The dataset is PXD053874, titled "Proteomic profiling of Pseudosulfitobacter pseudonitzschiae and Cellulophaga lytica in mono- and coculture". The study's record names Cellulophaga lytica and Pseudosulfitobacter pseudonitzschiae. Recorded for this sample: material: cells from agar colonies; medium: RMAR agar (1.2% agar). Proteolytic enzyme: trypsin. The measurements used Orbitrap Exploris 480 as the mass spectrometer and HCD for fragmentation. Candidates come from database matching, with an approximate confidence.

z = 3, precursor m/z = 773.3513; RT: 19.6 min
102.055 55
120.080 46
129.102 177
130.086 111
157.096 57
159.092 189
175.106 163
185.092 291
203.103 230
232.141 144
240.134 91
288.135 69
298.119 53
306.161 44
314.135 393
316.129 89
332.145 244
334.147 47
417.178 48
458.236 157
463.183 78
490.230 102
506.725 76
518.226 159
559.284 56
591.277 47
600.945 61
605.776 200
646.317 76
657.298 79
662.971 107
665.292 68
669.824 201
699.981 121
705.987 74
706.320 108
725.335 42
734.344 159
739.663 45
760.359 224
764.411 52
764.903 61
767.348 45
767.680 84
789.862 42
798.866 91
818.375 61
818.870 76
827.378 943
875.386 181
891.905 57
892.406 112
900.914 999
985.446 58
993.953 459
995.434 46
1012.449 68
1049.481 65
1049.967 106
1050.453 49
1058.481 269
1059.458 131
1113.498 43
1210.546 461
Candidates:
1. TTEWFGEEKPTHDNSTPEGR (0.99)
PTMs: none; Error: +3.2 ppm; Protein's organism: Cellulophaga lytica; Measured neutral mass: 2317.032 Da
Interpreted peaks:
- 102.055: E immonium
- 120.080: F immonium
- 159.092: W immonium
- 175.106: a2
- 185.092: b2-H2O
- 203.103: b2
- 232.141: y2
- 288.135: int. EW-CO
- 298.119: int. EW-H2O
- 314.135: b3-H2O
- 316.129: int. EW
- 332.145: b3
- 417.178: int. TEW
- 458.236: y4
- 463.183: int. FGEE
- 490.230: a4
- 506.725: y9²⁺
- 518.226: b4
- 559.284: y5
- 605.776: y11²⁺
- 646.317: y6
- 662.971: y17³⁺
- 665.292: b5
- 669.824: y12²⁺
- 705.987: y18³⁺
- 706.320: y18³⁺ M+1
- 725.335: y13-H2O²⁺
- 734.344: y13²⁺
- 739.663: y19³⁺
- 760.359: y7
- 767.348: p-H2O³⁺
- 767.680: p-NH3³⁺
- 789.862: y14-H2O²⁺
- 798.866: y14²⁺
- 818.375: y15-H2O²⁺
- 818.870: y15-NH3²⁺
- 827.378: y15²⁺
- 875.386: y8
- 891.905: y16-H2O²⁺
- 892.406: y16-NH3²⁺
- 900.914: y16²⁺
- 985.446: y17-NH3²⁺
- 993.953: y17²⁺
- 1012.449: y9
- 1049.967: y18-NH3²⁺
- 1058.481: y18²⁺
- 1113.498: y10
- 1210.546: y11